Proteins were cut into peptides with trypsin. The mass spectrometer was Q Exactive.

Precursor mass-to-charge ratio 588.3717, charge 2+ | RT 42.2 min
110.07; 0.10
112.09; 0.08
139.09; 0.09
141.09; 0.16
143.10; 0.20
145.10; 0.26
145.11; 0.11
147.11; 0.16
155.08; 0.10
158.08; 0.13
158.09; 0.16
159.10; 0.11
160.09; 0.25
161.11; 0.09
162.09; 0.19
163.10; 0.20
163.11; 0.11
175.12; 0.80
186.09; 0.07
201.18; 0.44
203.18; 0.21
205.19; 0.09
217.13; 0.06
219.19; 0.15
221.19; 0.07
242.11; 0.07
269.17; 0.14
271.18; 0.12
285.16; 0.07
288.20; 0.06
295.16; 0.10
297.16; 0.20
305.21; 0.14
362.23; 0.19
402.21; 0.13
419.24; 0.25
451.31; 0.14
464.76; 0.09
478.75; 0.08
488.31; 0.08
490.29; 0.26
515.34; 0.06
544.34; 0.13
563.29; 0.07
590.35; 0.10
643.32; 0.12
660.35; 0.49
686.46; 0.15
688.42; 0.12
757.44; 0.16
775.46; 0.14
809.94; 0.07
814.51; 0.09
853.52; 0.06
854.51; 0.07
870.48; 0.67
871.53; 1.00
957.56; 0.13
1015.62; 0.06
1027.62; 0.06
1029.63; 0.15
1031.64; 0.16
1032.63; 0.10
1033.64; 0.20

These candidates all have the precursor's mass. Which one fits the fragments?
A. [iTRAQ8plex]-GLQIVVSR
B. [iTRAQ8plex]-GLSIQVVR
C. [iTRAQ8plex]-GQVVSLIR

C. Looking at matched b and y ions, we get 3 for A, 3 for B and 9 for C.

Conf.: almost certain, 99%
Labelled peaks: 112.09 -> Imm-R-NH3, 158.09 -> y1-NH3, 175.12 -> y1, 271.18 -> y2-NH3, 288.20 -> y2, 305.21 -> whole tag, 362.23 -> b1, 488.31 -> y4, 490.29 -> b2, 686.46 -> y6, 688.42 -> b4, 757.44 -> b5-H2O, 775.46 -> b5, 814.51 -> y7, 871.53 -> b6-NH3